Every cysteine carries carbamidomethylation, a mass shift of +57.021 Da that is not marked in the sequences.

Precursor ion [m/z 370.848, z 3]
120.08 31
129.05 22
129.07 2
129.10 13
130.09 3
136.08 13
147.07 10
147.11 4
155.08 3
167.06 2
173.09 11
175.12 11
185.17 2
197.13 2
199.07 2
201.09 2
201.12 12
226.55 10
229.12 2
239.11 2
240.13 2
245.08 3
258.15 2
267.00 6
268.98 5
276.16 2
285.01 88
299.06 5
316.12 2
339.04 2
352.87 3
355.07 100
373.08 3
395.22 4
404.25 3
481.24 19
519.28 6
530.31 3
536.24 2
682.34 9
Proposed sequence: AEDLYDKEK
Certainty: high
PTMs: none | Matched intensity: 16% | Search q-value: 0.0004 | Stretches of unproven order: A1-E2
Assignments:
129.10: y1-18
130.09: y1-17
136.08: imm(Y)
147.11: y1
173.09: a2
201.09: b2
258.15: y2-18
276.16: y2
316.12: b3
404.25: y3
519.28: y4
682.34: y5

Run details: This sample is of Fomitopsis pinicola origin. Digestion: trypsin. MS/MS acquired on Orbitrap Exploris 480.